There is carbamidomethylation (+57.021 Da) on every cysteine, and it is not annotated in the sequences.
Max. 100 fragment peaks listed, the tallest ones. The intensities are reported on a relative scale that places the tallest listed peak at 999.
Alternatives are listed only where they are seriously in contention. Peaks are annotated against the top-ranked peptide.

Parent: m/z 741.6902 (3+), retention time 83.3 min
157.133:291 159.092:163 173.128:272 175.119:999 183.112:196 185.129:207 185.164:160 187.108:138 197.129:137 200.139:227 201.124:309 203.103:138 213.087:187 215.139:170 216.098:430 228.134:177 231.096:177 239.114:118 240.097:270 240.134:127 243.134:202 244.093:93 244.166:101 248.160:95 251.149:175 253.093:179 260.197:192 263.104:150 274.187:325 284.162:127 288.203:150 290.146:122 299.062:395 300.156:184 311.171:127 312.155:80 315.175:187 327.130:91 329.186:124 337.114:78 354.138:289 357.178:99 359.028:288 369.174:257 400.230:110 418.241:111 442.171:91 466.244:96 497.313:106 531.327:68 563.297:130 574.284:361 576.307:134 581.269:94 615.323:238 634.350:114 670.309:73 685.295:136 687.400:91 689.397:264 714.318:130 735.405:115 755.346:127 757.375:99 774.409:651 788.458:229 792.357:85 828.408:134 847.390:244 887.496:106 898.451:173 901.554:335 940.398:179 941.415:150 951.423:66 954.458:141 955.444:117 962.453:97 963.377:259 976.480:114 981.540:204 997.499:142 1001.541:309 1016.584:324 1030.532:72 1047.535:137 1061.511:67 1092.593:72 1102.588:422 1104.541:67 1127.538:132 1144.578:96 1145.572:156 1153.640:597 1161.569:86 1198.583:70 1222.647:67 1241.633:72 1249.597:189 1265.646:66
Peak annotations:
175.119 y1
774.409 y6
1102.588 y9
1001.541 y8
354.138 b3-NH3
240.097 b2-NH3
940.398 b8-H2O
290.146 y2
239.114 b2-H2O
418.241 y3
400.230 y3-H2O
887.496 y7
757.375 y6-NH3
357.178 internal INE
466.244 b4-H2O
531.327 y4
1265.646 y10
Leading candidate: QQNLTEEDYTNINEIKDR (prob. 0.99)
Error: +1.6 ppm | Share of listed intensity explained: 23% | Bond coverage: 9 of 17 | Source protein: Tumor necrosis factor induced protein, putative (A0A3Q0KKT8) | Organism: Schistosoma mansoni | Neutral mass: 2222.049 Da | Order not fixed by the main ion series: Q1-D8, N13-E14

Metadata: The sample material stems from Schistosoma mansoni. Recorded for this sample: material: male head; time: adult, 45 days after mouse infection; sex: male. Digest: trypsin.